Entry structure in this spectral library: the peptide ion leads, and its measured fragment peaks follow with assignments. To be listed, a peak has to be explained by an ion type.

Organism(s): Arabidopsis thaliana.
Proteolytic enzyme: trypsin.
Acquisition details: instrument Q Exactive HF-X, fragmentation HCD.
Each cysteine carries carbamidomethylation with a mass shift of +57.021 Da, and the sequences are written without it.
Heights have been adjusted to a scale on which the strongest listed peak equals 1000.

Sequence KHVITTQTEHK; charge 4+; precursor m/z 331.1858
<pre>
- 101.071 68 (imm(Q))
- 102.055 59 (imm(E))
- 110.071 1000 (imm(H))
- 129.102 207 (y1-H2O)
- 130.086 195 (y1-NH3)
- 147.113 106 (y1)
- 175.107 127 (int(TT-CO))
- 185.092 80 (int(TT-H2O))
- 203.103 72 (int(TT))
- 209.140 28 (int(HV-CO))
- 230.112 49 (int(TQ))
- 237.134 69 (int(HV))
- 248.151 30 (b2-H2O)
- 249.099 52 (int(EH-H2O))
- 249.134 666 (b2-NH3)
- 266.161 175 (b2)
- 267.108 46 (int(EH))
- 281.178 26 (b5-H2O++)
- 284.170 189 (y2)
- 312.660 29 (y5-H2O++)
- 313.149 92 (y5-NH3++)
- 347.218 34 (b3-H2O)
- 348.202 290 (b3-NH3)
- 350.144 26 (int(TEH-H2O))
- 350.217 25 (int(HVI))
- 365.229 141 (b3)
- 368.156 40 (int(TEH))
- 372.188 57 (y6++)
- 395.202 57 (y3-H2O)
- 396.187 24 (y3-NH3)
- 413.211 27 (y3)
- 461.289 34 (b4-NH3)
- 496.250 20 (y4-H2O)
- 514.260 135 (y4)
- 624.306 57 (y5-H2O)
- 625.292 102 (y5-NH3)
- 642.319 51 (y5)
- 725.356 22 (y6-H2O)
- 743.363 46 (y6)
- 844.411 21 (y7)
</pre>
Estimated probability: 0.99

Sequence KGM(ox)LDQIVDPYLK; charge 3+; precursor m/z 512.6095
<pre>
- 101.071 171 (imm(Q))
- 129.102 280 (y1-H2O)
- 130.086 165 (y1-NH3)
- 136.076 197 (imm(Y))
- 147.113 322 (y1)
- 242.186 61 (y2-H2O)
- 260.197 359 (y2)
- 260.659 54 (y4++)
- 269.160 58 (b3-CH4SO)
- 312.155 140 (int(VDP))
- 333.160 104 (b3)
- 341.220 68 (int(QIV))
- 374.206 159 (int(PYL))
- 376.150 173 (int(DPY))
- 382.243 40 (b4-CH4SO)
- 418.247 50 (a4)
- 423.261 99 (y3)
- 425.238 63 (int(IVDP))
- 446.241 119 (b4)
- 475.218 41 (int(VDPY))
- 489.232 46 (int(DPYL))
- 497.269 67 (b5-CH4SO)
- 520.312 1000 (y4)
- 543.255 55 (b5-H2O)
- 557.285 44 (b10++)
- 561.271 239 (b5)
- 625.330 104 (b6-CH4SO)
- 635.339 203 (y5)
- 671.325 77 (b6-H2O)
- 672.309 128 (b6-NH3)
- 689.329 337 (b6)
- 734.408 246 (y6)
- 738.411 55 (b7-CH4SO)
- 785.390 45 (b7-NH3)
- 802.412 86 (b7)
- 847.488 37 (y7)
</pre>
Estimated probability: 0.99